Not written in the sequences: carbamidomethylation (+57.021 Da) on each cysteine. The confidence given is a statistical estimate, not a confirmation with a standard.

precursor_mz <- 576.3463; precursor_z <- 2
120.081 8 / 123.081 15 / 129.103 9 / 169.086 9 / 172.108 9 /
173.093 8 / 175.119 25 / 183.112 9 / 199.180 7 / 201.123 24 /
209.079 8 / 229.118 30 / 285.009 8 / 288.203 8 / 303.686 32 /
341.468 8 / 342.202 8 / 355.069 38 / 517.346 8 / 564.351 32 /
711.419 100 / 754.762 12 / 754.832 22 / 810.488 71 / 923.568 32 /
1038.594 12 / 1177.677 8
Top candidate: LDIVFYLLR
Chance of being right: 0.99
Modifications: none
Formula: C57H90N12O13
Monoisotopic mass: 1150.6750 Da
Mass error: +2.6 ppm
Backbone bonds with an ion: 7 of 8
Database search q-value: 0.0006
Stretches of unproven order: Y6-L7
Annotation:
mz,ion
175.119,y1
288.203,y2
564.351,y4
711.419,y5
810.488,y6
923.568,y7
1038.594,y8
229.118,b2
342.202,b3
201.123,a2
120.081,immonium F

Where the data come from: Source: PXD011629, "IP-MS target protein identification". Experimental condition: material: SDS-PAGE gel band of immunoprecipitate; treatment: immunoprecipitation with monoclonal antibody; extract: antibody pull-down, in-gel digest. The digesting enzyme was trypsin. The spectra were recorded with HCD fragmentation.